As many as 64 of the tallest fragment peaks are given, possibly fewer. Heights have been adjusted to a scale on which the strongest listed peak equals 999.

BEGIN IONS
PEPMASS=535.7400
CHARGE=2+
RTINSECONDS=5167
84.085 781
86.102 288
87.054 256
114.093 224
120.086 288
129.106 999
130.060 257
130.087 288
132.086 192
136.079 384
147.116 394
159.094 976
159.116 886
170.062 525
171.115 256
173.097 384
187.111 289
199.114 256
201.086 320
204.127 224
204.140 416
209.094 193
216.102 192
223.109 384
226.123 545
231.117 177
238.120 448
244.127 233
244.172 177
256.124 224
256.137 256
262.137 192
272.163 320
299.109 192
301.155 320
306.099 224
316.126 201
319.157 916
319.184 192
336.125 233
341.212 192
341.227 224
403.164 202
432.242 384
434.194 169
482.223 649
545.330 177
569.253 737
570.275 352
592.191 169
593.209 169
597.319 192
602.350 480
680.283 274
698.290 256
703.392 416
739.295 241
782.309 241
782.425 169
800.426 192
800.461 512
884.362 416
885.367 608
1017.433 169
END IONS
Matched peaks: 262.137 [y2] | 319.157 [y3] | 482.223 [y4] | 569.253 [y5] | 698.290 [y6] | 884.362 [y7] | 187.111 [b2] | 130.087 [y1-NH3] | 244.127 [y2-H2O] | 301.155 [y3-H2O] | 680.283 [y6-H2O] | 159.116 [a2] | 159.094 [imm. W]
Ranking:
#1 SVWESYGDK, 0.99
Chemical formula: C48H67N11O17; Calculated monoisotopic mass: 1069.4716 Da; Precursor mass error: -5.8 ppm; Share of listed intensity explained: 29%; Bond coverage: 6 of 8; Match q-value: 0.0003; Order not fixed by the main ion series: S1-V2, D8-K9

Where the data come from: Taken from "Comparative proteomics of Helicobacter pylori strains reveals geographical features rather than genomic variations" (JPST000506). Conditions of this sample: organism: Helicobacter pylori. Digestion of the proteins employed trypsin.